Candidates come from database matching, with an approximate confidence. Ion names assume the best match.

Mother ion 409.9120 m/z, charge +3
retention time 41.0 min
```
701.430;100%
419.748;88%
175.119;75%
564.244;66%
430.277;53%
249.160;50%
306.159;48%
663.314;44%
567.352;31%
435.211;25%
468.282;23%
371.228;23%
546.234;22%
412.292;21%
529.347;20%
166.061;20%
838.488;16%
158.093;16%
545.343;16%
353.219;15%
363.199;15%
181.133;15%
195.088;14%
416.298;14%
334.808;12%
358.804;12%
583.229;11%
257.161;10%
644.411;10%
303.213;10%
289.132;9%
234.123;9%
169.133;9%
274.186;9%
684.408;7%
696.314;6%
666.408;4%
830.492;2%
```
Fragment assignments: y1 +R (175.119) | y2 +K (303.213) | y3 +L (416.298) | y4 +E (545.343) | y5 +V (644.411) | y6 +G (701.430) | y7 +H (838.488) | y7++ (419.748) | y1-NH3 (158.093) | y6-NH3 (684.408) | a2 (249.160) | int HG (195.088) | int ELK-H2O (353.219) | int ELK (371.228)
Sequences that fit:
1. YIIHGVELKR (confidence 0.99)
Calculated mass: 1226.7135 Da; Intensity explained: 48%; Bonds covered: 7 of 9; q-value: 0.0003; Residues whose order the peaks leave open: Y1-I3

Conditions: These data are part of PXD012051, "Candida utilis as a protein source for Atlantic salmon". The sample derives from Salmo salar. The digest was prepared with trypsin. The experiment used Q Exactive as its mass spectrometer.